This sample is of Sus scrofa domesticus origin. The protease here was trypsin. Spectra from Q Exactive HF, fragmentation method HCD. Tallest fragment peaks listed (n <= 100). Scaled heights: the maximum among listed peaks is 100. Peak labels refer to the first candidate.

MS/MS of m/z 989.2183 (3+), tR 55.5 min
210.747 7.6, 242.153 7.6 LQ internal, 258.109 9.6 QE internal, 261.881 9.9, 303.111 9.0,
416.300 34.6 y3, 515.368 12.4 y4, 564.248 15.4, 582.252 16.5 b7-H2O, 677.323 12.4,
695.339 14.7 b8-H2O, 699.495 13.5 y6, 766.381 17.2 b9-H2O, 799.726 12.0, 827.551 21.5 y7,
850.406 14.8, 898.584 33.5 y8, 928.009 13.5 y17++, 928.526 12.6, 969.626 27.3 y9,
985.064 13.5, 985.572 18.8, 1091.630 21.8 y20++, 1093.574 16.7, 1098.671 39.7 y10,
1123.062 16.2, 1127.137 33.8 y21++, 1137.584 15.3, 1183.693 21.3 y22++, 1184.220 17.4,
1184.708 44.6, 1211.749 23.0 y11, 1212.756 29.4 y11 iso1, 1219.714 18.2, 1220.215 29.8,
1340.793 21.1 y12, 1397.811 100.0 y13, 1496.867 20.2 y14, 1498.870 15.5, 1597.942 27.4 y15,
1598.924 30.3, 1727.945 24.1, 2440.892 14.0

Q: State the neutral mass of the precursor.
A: With 1.00728 as the proton mass, (m/z − 1.00728) × 3 = 2964.633 Da.

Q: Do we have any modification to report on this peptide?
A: None.

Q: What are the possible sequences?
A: GTGPSEALATLLQETVGELEAAQALVLKR
Assignment confidence: very high, 99%

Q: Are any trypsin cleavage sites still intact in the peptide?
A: n = 1; after K28.

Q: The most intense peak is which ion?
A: m/z 1397.811 is labelled y13, which refers to the last 13 residues (GELEAAQALVLKR), charge 1+.

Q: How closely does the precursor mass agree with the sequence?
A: Expected m/z 989.2117; deviation +6.7 ppm.